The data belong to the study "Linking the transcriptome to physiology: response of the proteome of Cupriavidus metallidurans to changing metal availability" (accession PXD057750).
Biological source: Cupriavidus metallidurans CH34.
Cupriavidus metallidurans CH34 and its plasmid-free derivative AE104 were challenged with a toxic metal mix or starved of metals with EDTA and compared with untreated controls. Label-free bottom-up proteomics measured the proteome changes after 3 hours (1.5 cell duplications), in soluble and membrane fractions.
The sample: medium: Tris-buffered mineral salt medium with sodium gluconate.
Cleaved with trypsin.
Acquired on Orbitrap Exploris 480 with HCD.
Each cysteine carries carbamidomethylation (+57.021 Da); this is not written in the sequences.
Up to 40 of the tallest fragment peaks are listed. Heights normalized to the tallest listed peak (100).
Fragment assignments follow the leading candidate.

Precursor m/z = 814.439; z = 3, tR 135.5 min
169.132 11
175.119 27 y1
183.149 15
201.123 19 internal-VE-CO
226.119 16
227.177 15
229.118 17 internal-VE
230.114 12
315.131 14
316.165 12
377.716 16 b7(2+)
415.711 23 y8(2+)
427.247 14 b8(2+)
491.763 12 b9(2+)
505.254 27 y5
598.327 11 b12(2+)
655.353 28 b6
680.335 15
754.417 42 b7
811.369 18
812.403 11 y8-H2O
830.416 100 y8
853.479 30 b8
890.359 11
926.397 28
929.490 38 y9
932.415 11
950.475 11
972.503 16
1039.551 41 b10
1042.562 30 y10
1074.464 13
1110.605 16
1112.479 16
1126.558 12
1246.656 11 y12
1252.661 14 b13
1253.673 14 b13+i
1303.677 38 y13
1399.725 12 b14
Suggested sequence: QRAEAVVVEGVGGFIVPLDMGAAR (high)
Modifications: none
Matched intensity: 69%
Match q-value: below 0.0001
From protein: ATP-dependent dethiobiotin synthetase BioD (bioD, Q1LS74)
Species: Cupriavidus metallidurans
Order taken from the database: Q1-V6, P17-D19, M20-A23